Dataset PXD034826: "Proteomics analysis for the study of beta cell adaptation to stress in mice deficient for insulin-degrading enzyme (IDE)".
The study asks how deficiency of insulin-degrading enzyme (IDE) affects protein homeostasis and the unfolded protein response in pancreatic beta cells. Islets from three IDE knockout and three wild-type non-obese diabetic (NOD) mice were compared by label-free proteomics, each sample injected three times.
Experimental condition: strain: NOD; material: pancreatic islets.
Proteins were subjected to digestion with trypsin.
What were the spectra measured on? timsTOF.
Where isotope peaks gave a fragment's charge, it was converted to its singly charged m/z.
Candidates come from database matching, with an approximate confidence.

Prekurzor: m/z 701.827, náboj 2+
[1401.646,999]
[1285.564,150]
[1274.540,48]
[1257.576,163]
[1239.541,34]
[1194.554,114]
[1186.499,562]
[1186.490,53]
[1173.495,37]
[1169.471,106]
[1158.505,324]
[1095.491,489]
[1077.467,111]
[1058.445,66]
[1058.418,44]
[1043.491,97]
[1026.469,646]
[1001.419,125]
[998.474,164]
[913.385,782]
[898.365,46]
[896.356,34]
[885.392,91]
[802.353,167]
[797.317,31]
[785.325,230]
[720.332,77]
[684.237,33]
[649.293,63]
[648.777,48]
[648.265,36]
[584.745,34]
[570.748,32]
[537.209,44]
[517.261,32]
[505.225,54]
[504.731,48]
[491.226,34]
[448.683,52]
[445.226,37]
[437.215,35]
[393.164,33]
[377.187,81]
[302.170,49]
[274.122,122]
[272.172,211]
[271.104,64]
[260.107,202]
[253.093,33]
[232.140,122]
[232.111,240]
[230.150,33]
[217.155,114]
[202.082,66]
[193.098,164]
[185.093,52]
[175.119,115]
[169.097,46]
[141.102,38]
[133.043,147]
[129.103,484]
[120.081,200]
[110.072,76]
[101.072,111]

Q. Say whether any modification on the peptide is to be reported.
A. Yes. Mods: carbamidomethylation on C3 and carbamidomethylation on C9.

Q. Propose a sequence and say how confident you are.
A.
1) KTC[+57.0215]EEHQLC[+57.0215]VV, almost certain

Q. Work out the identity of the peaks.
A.
y2	217.155
y3	377.187
y9	1173.495
y10	1274.540
b2	230.150
b5	648.265
b6	785.325
b6 2+	393.164
b7	913.385
b8	1026.469
b9	1186.499
b10	1285.564
b7-NH3	896.356
b7-NH3 2+	448.683
b8-H2O 2+	504.731
b8-NH3 2+	505.225
b9-NH3	1169.471
b9-H2O 2+	584.745
a7	885.392
a8	998.474
a9	1158.505
a10	1257.576
Imm-Q	101.072
Imm-H	110.072
Imm-C(cam)	133.043